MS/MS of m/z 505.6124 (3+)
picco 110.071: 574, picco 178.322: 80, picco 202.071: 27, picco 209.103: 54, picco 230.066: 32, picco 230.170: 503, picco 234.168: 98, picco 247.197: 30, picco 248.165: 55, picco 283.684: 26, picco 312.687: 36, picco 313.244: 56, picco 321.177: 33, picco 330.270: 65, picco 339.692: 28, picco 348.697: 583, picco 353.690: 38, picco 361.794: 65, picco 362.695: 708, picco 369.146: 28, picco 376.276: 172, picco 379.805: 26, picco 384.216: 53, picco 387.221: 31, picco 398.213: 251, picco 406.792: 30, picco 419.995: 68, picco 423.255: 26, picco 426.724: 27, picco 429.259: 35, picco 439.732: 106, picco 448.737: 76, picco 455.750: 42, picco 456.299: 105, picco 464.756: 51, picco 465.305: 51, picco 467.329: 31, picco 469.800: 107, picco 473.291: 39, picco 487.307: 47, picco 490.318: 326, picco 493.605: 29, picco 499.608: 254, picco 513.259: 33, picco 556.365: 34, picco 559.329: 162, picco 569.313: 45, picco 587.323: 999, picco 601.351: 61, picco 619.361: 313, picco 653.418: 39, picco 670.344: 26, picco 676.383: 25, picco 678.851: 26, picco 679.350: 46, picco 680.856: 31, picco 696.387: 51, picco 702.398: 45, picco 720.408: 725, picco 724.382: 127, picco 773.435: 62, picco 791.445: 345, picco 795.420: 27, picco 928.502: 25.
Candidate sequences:
  (tmt)-EK(succ)HATENK(tmt) (very likely, 90%)
Mods: a TMT 6/10/11-plex tag on the N-terminus, succinylation on K2 and a TMT 6/10/11-plex tag on K8 | Chemical formula: C59[13C]8H109N15[15N]2O22 | Theoretical neutral mass: 1513.8142 Da | Mass error: +0.8 ppm | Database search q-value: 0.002 | Observed mass: 1513.815 Da
Ions assigned: 110.07: immonium H, 209.10: int(HA), 230.17: tag ion, 353.69: b3-H2O(2+), 362.70: b3(2+), 376.28: y1, 387.22: y5-H2O(2+), 398.21: b4(2+), 439.73: b5-H2O(2+), 448.74: b5(2+), 455.75: y6-H2O(2+), 464.76: y6(2+), 473.29: y2-NH3, 490.32: y2, 499.61: p-H2O(3+), 513.26: b6(2+), 559.33: a2, 569.31: b2-H2O, 587.32: b2, 601.35: y3-H2O, 619.36: y3, 696.39: a3, 702.40: y4-H2O, 720.41: y4, 724.38: b3, 773.44: y5-H2O, 791.45: y5, 795.42: b4, 928.50: y6

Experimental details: The sample comes from Mus musculus. Digestion of the proteins employed trypsin. The spectra were recorded on Orbitrap Fusion Lumos.